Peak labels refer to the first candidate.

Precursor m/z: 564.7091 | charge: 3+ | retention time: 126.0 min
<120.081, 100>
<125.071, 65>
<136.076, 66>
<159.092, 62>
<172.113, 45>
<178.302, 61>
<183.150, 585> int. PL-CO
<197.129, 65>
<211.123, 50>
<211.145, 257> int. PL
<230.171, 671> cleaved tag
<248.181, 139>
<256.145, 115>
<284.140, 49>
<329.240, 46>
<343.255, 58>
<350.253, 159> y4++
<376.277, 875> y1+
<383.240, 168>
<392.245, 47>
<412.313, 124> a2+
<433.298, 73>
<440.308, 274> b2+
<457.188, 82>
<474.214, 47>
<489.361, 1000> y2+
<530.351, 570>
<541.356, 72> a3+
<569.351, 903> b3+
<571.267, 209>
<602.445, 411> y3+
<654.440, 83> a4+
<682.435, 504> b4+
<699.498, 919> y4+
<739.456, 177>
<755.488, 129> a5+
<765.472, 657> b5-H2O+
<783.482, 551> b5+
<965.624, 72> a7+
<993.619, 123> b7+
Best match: [TMT6plex]-PIELTPLPLLK[TMT6plex] (0.99)
Modified residues: a TMT 6/10/11-plex tag on the N-terminus and a TMT 6/10/11-plex tag on K11 | Mass error: +3.1 ppm | Matched intensity: 78% | Bonds covered: 8 of 10 | From protein: Serine/threonine-protein phosphatase 2A 56 kDa regulatory subunit epsilon isoform (Ppp2r5e, Q61151) | Location: 42-52 | Taxon: Mus musculus | Order not shown by the fragments: P1-I2, P6-L7

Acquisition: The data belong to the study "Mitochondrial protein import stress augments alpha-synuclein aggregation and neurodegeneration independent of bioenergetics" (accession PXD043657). The material is from Mus musculus. Experimental condition: material: spinal cord, Triton X-100 insoluble fraction; extract: 0.5% Triton X-100 insoluble fraction. The protein sample was treated with trypsin for digestion. The mass spectrometer was Orbitrap Fusion Lumos.